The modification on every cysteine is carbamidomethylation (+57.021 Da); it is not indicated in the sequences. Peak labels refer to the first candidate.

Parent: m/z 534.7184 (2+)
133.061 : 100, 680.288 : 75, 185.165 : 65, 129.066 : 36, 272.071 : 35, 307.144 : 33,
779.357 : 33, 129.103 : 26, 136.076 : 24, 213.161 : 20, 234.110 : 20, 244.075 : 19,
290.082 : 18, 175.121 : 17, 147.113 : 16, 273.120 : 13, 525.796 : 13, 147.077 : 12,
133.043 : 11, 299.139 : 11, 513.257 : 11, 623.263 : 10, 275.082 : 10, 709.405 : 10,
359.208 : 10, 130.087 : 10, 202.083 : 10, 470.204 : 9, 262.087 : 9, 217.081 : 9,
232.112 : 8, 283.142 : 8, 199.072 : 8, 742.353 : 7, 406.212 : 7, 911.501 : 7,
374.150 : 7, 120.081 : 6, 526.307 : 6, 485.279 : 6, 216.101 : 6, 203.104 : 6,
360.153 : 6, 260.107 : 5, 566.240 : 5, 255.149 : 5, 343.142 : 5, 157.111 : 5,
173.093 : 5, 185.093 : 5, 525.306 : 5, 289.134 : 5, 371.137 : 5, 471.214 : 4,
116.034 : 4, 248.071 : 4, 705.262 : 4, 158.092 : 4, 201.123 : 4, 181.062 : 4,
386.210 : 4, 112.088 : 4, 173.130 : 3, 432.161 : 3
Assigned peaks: 147.113 -> y1 +K, 307.144 -> y2 +C, 406.212 -> y3 +V, 566.240 -> y4 +C, 623.263 -> y5 +G, 680.288 -> y6 +G, 779.357 -> y7 +V, 290.082 -> b2 +EC, 129.103 -> y1-18, 130.087 -> y1-17, 289.134 -> y2-18, 272.071 -> b2-18, 371.137 -> b3-18, 262.087 -> a2, 275.082 -> int. GGC, 374.150 -> int. CVGG, 133.043 -> C(cam) immonium
Top candidate: ECVGGCVCK
How sure: 0.99
Chemical formula: C40H69N13O15S3
Cleavages seen: 7 of 8

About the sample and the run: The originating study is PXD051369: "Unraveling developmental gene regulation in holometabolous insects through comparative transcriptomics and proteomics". The biological material was derived from Bombyx mori. The digest was prepared with trypsin. The fragmentation method was HCD, and the measurements were made on Orbitrap Exploris 480.